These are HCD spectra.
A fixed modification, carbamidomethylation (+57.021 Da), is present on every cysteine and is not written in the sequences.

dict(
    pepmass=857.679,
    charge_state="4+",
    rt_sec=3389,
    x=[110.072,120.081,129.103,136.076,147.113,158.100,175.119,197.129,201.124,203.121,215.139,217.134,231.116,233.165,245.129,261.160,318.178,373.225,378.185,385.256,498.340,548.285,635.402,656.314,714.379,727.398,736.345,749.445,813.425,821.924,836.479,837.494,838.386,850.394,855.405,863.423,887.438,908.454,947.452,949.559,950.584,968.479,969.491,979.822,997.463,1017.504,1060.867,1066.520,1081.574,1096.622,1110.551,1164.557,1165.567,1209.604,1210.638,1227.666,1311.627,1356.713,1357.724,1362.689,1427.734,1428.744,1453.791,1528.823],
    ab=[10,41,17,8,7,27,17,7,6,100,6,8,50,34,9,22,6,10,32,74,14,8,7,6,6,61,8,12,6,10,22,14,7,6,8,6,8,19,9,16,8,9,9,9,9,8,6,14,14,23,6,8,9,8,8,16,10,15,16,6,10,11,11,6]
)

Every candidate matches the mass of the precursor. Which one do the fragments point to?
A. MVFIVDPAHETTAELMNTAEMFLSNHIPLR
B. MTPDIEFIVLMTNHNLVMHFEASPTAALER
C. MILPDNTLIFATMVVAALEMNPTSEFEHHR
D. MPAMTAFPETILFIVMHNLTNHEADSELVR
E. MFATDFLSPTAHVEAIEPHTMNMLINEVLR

MVFIVDPAHETTAELMNTAEMFLSNHIPLR, choice A. Matched b and y ions by option: 23 for A, 2 for B, 3 for C, 1 for D and 2 for E.

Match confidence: 0.99
Fragment annotation: imm. H 110.07 | imm. F 120.08 | y1 175.12 | int. LS 201.12 | a2 203.12 | b2 231.12 | int. FI-CO 233.17 | int. FI 261.16 | b3 378.19 | y3 385.26 | y4 498.34 | y14+++ 548.29 | y5 635.40 | y12++ 714.38 | y6 749.45 | y14++ 821.92 | y7 836.48 | y15++ 887.44 | y24+++ 908.45 | y8 949.56 | y26+++ 979.82 | y27+++ 1017.50 | y28+++ 1066.52 | y9 1096.62 | y21++ 1209.60 | y10-NH3 1210.64 | y10 1227.67 | y11 1356.71 | y11 13C 1357.72 | y12 1427.73 | y12 13C 1428.74 | y13 1528.82